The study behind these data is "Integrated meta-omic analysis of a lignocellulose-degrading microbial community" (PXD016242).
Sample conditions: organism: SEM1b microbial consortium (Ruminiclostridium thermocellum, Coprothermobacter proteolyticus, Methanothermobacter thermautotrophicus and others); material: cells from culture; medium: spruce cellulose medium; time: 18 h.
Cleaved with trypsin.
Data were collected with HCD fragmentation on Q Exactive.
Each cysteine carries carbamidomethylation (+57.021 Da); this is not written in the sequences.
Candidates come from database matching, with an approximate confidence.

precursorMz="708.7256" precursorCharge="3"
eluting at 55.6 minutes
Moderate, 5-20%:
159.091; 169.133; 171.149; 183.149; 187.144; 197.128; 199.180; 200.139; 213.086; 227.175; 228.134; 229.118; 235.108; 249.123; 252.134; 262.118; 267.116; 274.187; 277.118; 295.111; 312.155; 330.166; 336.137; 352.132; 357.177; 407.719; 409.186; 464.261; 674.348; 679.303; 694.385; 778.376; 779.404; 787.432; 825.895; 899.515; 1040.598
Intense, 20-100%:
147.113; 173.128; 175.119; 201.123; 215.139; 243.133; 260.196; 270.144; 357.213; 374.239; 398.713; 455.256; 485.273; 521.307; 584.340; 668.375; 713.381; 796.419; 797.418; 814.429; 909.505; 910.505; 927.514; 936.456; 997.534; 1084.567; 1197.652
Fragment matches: y1 (147.11), y2 (260.20), y3 (374.24), y4 (521.31), y5 (668.38), y6 (797.42), y7 (910.51), y8 (997.53), y9 (1084.57), y10 (1197.65), b3 (357.21), b5 (485.27), b6 (584.34), b7 (713.38), b8 (814.43), b8^2 (407.72), b9 (927.51), b9^2 (464.26), b10 (1040.60), y6-H2O (779.40), b8-H2O (796.42), b8-H2O^2 (398.71), b9-H2O (909.51), b9-H2O^2 (455.26), a9 (899.52), internal IS-CO (173.13), internal TI-CO (187.14), internal TI-H2O (197.13), internal II-CO (199.18), internal NL-CO (200.14), internal IS (201.12), internal TI (215.14), internal II (227.18), internal NL (228.13), internal VE (229.12), internal LE (243.13), internal EF-CO (249.12), internal FN (262.12), internal EF (277.12), internal VET-H2O (312.16), internal VET (330.17), internal VEGA (357.18), internal FFN (409.19)
Match: KVEGAVETIISSLEFFNLK [99%]
Modifications: none
Theoretical neutral mass: 2123.1514 Da
Mass error: +1.7 ppm
Intensity explained: 80%
Bond coverage: 15 of 18
Protein match: Glutamate--tRNA ligase (gltX, A3DD54)
Organism: Acetivibrio thermocellus
Neutral mass: 2123.155 Da